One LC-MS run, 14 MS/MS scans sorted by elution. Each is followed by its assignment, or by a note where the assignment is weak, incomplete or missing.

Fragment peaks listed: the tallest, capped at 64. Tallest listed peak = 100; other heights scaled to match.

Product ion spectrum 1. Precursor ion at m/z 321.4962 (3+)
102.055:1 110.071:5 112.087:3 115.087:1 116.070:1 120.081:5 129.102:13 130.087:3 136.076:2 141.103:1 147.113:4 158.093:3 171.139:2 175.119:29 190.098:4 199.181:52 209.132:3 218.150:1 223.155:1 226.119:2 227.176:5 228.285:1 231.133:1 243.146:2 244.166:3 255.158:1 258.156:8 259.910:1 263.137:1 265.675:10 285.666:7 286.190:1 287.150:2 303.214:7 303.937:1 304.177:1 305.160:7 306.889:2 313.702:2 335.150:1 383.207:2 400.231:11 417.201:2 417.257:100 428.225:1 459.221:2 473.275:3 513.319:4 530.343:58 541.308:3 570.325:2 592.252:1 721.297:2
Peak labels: 102.055 E immonium, 112.087 R-NH3 immonium, 158.093 y1-NH3, 175.119 y1, 335.150 y2, 592.252 y4, 721.297 y5
Candidates, best first:
#1 LKEQEC(+57.02)R (prob. 55%)

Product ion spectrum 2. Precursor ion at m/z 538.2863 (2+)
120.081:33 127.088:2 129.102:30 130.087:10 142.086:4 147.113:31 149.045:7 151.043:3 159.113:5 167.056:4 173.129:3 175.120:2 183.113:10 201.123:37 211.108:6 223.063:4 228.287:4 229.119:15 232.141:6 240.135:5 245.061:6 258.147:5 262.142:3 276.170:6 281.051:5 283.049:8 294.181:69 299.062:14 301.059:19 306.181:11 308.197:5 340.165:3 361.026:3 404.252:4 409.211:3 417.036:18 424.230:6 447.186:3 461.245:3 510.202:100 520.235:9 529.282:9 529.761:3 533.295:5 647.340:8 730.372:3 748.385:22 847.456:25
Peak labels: 129.102 y1-H2O, 130.087 y1-NH3, 147.113 y1, 201.123 a2, 211.108 b2-H2O, 229.119 b2, 258.147 y2-H2O, 404.252 y3, 424.230 y7^2+, 529.282 precursor-H2O^2+, 533.295 y4, 647.340 y5, 730.372 y6-H2O, 748.385 y6, 847.456 y7
Candidates, best first:
#1 EVVTNEKEK (prob. 98%)

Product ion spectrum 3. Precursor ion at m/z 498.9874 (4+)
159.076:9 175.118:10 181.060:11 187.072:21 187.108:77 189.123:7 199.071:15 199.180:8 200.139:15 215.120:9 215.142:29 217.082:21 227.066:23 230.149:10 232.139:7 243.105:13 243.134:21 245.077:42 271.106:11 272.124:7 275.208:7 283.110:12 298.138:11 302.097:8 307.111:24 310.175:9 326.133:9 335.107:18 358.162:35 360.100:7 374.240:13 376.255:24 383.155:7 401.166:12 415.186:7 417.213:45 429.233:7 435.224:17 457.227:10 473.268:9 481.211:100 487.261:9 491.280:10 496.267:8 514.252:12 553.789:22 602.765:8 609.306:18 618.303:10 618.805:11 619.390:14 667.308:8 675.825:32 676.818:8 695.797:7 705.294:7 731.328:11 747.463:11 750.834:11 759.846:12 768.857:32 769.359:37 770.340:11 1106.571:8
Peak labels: nothing assigned
Candidates, best first: unidentified

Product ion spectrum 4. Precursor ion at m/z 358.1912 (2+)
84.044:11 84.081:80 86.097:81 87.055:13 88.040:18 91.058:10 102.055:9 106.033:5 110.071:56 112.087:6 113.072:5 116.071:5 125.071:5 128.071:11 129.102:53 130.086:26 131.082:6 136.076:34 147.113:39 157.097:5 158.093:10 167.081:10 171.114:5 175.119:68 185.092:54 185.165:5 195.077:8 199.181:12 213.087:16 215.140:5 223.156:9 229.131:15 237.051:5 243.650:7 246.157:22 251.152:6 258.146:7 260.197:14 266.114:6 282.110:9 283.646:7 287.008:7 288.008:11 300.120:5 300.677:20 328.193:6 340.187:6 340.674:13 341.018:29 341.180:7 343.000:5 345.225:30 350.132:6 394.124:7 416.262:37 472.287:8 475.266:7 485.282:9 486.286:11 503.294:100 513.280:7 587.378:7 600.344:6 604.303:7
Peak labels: 88.040 a1, 112.087 R-NH3 immonium, 158.093 y1-NH3, 175.119 y1, 185.092 a2, 195.077 b2-H2O, 213.087 b2, 229.131 y2-NH3, 246.157 y2, 258.146 internal-SAV, 282.110 b3-H2O, 300.120 b3, 300.677 y6^2+, 345.225 y3, 416.262 y4, 485.282 y5-H2O, 503.294 y5, 600.344 y6
Candidates, best first:
#1 DPSAVAR (prob. 95%)

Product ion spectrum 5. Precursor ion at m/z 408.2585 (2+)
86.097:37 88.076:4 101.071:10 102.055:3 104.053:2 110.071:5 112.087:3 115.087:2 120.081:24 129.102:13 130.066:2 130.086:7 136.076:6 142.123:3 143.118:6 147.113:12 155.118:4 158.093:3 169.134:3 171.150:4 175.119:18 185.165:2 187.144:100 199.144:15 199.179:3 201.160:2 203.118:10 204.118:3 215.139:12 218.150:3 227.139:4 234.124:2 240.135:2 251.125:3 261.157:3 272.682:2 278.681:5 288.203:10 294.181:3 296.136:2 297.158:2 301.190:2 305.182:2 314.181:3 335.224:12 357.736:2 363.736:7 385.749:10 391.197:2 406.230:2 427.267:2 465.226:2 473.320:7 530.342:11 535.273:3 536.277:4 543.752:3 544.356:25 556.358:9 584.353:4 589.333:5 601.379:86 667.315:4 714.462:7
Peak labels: 86.097 L/I immonium, 112.087 R-NH3 immonium, 129.102 y1-H2O, 130.086 y1-NH3, 147.113 y1, 187.144 a2, 215.139 b2, 261.157 y2, 301.190 y5^2+, 357.736 y6^2+, 530.342 y4, 584.353 y5-NH3, 601.379 y5, 714.462 y6
Candidates, best first:
#1 TLARLNK (prob. 70%)

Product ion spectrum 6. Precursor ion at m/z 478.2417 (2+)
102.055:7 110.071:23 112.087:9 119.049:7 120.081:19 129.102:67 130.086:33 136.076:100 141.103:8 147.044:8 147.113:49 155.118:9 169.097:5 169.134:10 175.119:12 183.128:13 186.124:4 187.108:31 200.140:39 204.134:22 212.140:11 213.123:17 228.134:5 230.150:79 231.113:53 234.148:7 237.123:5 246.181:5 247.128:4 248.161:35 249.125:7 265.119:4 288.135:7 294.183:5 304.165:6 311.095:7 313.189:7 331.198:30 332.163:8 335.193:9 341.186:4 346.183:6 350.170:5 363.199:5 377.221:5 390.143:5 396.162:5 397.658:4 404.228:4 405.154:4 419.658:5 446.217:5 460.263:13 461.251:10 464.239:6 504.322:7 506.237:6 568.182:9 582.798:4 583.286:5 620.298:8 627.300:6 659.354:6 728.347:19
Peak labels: 102.055 E immonium, 129.102 y1-H2O, 130.086 y1-NH3, 136.076 Y immonium, 147.113 y1, 200.140 a2, 228.134 b2, 234.148 y2, 335.193 y3, 464.239 y4, 627.300 y5, 728.347 y6
Candidates, best first:
#1 NITYETSK (prob. 95%)

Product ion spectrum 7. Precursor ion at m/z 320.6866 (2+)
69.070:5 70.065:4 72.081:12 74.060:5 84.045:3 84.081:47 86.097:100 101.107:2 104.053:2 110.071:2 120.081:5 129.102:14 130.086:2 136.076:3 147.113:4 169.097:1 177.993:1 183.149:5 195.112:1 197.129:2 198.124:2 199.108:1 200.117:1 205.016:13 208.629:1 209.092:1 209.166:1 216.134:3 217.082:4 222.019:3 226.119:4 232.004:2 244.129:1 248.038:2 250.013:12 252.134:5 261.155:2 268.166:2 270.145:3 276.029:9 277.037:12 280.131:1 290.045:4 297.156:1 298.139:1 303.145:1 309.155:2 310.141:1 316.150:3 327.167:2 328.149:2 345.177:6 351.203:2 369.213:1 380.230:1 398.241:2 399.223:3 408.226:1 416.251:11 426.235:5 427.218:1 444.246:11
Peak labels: nothing assigned
Candidates, best first: unknown

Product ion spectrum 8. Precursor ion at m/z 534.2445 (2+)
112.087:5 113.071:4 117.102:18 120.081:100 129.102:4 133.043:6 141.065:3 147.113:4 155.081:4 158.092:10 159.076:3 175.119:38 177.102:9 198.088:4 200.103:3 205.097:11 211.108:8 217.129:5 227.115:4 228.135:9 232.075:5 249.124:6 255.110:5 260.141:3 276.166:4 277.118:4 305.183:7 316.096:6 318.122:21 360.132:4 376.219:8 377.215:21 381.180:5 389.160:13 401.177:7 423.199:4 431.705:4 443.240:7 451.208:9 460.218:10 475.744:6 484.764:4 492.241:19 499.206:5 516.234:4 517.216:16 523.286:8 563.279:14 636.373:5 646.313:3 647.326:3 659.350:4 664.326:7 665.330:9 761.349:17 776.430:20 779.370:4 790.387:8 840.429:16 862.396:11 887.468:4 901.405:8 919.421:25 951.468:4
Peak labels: nothing assigned
Candidates, best first: no reliable match
Part of the spectrum fits: VQGM(+15.99)LFAGTK, charge 2, m/z 534.28; its peaks: 147.113 y1, 228.135 b2, 305.183 y3, 376.219 y4, 523.286 y5, 636.373 y6, 840.429 y8

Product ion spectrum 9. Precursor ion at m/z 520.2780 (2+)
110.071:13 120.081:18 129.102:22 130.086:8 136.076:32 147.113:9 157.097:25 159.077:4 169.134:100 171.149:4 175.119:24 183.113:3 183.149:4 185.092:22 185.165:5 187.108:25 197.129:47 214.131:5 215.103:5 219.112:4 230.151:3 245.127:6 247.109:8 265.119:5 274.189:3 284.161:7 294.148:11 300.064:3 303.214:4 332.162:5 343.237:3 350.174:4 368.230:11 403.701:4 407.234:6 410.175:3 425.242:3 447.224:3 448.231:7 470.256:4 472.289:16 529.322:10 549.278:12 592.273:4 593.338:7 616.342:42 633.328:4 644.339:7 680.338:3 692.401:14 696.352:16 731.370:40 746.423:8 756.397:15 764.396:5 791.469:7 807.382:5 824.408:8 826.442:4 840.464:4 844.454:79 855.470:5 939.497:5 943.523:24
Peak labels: 120.081 F immonium, 129.102 y1-H2O, 130.086 y1-NH3, 147.113 y1, 230.151 y2-CH4SO, 294.148 y2, 343.237 y3-CH4SO, 407.234 y3, 447.224 b7^2+, 633.328 b5, 746.423 b6, 764.396 y6
Candidates, best first:
#1 KFDIEIM(+15.99)K (prob. 45%)

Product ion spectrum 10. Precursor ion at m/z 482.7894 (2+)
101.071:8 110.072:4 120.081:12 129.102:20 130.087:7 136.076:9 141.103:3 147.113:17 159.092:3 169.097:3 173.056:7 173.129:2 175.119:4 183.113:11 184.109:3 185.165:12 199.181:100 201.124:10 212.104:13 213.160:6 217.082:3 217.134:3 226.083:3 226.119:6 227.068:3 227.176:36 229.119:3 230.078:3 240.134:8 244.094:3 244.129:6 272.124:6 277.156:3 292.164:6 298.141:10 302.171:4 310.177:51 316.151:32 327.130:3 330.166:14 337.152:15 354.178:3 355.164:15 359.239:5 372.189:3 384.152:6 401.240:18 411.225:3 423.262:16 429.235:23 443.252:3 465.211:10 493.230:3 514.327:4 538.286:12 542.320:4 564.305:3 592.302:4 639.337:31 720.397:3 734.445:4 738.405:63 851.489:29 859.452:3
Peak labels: 129.102 y1-H2O, 130.087 y1-NH3, 136.076 Y immonium, 147.113 y1, 173.129 internal-VT-CO, 183.113 internal-VT-H2O, 185.165 internal-LV-CO, 199.181 a2, 201.124 internal-VT, 213.160 internal-LV, 217.082 internal-TD, 227.176 b2, 229.119 internal-DI, 277.156 internal-IY, 292.164 y2-H2O, 298.141 internal-VTD-H2O, 310.177 y2, 316.151 internal-VTD, 330.166 internal-TDI, 423.262 y3, 429.235 internal-LVTD, 493.230 internal-TDIY, 514.327 a5, 538.286 y4, 542.320 b5, 639.337 y5, 720.397 y6-H2O, 738.405 y6, 851.489 y7
Candidates, best first:
#1 ILVTDIYK (prob. 99%)

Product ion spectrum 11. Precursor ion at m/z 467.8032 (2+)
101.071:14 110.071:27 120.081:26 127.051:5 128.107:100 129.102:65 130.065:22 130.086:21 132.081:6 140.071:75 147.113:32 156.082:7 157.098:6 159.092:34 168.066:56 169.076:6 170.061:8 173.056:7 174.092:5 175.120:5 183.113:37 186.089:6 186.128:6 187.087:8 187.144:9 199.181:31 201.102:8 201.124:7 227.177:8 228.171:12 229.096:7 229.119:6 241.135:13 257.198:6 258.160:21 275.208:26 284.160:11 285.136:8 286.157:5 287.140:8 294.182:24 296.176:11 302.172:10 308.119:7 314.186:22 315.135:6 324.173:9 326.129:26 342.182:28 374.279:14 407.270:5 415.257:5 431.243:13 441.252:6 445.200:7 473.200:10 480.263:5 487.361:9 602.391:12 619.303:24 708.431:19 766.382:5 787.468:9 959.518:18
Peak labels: 120.081 F immonium, 129.102 y1-H2O, 130.086 y1-NH3, 147.113 y1, 199.181 a2, 227.177 b2, 294.182 y2, 407.270 y3, 415.257 b4, 708.431 y6
Candidates, best first:
#1 LISTLIFK (prob. 80%)

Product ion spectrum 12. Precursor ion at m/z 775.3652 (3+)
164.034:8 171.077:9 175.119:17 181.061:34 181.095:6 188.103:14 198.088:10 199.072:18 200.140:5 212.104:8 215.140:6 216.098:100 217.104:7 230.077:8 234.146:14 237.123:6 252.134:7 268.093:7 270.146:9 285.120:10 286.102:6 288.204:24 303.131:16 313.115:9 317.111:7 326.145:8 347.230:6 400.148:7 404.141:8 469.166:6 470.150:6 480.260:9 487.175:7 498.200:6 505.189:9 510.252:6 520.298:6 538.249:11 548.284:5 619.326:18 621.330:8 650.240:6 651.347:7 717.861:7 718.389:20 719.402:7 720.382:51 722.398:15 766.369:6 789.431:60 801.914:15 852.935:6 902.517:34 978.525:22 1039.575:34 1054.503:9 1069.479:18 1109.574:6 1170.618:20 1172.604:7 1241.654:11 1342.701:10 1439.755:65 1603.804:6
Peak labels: nothing assigned
Candidates, best first: no confident match
Part of the spectrum fits: SQSSNDTYPTAMHIAVAMELR, charge 3, m/z 774.70; its peaks: 175.119 y1, 216.098 b2, 288.204 y2, 303.131 b3, 548.284 y4, 619.326 y5, 718.389 y6, 789.431 y7, 902.517 y8, 1039.575 y9, 1170.618 y10, 1241.654 y11, 1342.701 y12, 1439.755 y13

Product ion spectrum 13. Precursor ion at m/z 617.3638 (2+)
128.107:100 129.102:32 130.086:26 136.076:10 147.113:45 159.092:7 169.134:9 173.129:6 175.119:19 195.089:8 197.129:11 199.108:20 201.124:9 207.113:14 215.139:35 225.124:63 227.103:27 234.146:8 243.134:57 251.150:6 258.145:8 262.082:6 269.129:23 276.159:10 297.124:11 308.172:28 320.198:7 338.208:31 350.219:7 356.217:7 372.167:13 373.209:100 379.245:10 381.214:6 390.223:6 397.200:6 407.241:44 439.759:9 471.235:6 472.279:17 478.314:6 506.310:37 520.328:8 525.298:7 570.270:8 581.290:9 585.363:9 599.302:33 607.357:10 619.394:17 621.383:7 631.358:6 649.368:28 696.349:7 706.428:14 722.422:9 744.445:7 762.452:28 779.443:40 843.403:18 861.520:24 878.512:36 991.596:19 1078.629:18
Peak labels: 129.102 y1-H2O, 130.086 y1-NH3, 147.113 y1, 215.139 a2, 225.124 b2-H2O, 243.134 b2, 258.145 internal-VSA, 338.208 b3-H2O, 356.217 b3, 390.223 y7^2+, 439.759 y8^2+, 585.363 precursor-CH4SO^2+, 779.443 y7, 878.512 y8, 991.596 y9
Candidates, best first:
#1 LELVSAAKKM(+15.99)K (prob. 65%)

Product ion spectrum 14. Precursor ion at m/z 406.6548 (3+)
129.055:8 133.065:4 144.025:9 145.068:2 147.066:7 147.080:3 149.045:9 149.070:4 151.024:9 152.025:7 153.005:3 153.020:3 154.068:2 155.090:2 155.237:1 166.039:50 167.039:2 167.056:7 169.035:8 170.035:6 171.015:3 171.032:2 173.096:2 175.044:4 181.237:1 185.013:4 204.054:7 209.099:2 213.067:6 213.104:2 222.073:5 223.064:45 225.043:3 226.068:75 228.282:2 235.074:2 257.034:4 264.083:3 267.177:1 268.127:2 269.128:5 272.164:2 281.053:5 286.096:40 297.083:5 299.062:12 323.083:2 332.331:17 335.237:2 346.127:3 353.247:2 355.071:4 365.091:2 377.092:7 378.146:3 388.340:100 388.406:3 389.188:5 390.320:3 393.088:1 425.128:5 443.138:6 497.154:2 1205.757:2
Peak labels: nothing assigned
Candidates, best first: no peptide assigned

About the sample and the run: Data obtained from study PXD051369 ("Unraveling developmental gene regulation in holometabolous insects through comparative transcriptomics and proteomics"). Sample species: Bombyx mori. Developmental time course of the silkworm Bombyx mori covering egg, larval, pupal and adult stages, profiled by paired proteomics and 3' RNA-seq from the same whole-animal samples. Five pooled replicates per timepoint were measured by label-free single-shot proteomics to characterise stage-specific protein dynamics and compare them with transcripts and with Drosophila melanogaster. The sample: material: whole animal; time: egg, freshly laid (white); stage: egg. Peptides were produced with trypsin as the protease. Spectra were recorded on Orbitrap Exploris 480 using HCD fragmentation.